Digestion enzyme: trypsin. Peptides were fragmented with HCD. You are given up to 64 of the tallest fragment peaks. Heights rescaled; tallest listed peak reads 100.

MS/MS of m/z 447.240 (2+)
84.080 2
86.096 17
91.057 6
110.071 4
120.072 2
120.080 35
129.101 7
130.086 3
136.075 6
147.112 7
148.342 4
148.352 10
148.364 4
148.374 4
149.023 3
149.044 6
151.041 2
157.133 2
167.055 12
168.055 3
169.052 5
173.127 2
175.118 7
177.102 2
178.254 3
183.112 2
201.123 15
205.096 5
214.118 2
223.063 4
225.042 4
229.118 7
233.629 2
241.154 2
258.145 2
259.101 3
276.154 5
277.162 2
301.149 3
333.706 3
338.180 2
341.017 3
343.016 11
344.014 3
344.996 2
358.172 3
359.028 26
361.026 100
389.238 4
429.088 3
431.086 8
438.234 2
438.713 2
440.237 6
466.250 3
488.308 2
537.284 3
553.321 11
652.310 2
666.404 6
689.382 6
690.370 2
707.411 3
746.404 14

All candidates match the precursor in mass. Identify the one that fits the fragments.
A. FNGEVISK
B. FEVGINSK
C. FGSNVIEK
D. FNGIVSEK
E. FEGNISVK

Pick C, FGSNVIEK. b and y ions matched to peaks: 2 for A, 2 for B, 7 for C, 3 for D and 2 for E.

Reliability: firm, 99%
Annotation:
120.080  immonium F
86.096  immonium L/I
746.404  y7
147.112  y1
129.101  y1-H2O
689.382  y6
276.154  y2
205.096  b2
389.238  y3
358.172  GSNV internal
130.086  y1-NH3
259.101  GSN internal
301.149  SNV internal
177.102  a2
258.145  y2-H2O
488.308  y4
438.234  p-H2O++
84.080  immonium K-NH3